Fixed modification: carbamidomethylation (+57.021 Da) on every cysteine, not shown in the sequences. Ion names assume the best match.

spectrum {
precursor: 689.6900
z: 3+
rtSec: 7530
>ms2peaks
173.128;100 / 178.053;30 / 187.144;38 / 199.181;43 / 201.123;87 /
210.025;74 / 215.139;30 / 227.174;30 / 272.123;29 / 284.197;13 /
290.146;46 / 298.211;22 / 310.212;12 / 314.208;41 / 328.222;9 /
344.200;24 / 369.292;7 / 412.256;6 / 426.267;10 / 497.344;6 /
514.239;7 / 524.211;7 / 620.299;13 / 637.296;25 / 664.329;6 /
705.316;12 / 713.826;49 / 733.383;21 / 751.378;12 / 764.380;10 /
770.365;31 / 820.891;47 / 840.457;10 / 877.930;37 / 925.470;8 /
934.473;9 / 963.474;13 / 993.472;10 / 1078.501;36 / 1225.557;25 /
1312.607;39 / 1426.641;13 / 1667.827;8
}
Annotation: [(173.128, "a2"), (201.123, "b2"), (713.826, "y12²⁺"), (820.891, "y14²⁺"), (290.146, "y2"), (199.181, "internal II-CO"), (314.208, "b3"), (1312.607, "y11"), (187.144, "internal IT-CO"), (1078.501, "y9"), (770.365, "y13²⁺"), (215.139, "internal IT"), (227.174, "internal II"), (733.383, "y6"), (1426.641, "y12"), (620.299, "y5"), (963.474, "y8"), (310.212, "internal IIT-H2O"), (705.316, "y12-NH3²⁺"), (328.222, "internal IIT"), (925.470, "y16-NH3²⁺")]
What it could be:
1. SIIITINSFDTELSKDDR (confident)
Formula: C89H147N23O33
Error: -2.4 ppm
Matched intensity: 65%
Backbone bonds with an ion: 11 of 17
Protein: V-type proton ATPase subunit (vha-16, Q95YD5)
Species: Caenorhabditis elegans
Neutral mass: 2066.048 Da

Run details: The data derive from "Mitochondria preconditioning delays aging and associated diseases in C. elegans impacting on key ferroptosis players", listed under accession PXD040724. The material is from Caenorhabditis elegans. enzyme=trypsin. MS used: Q Exactive.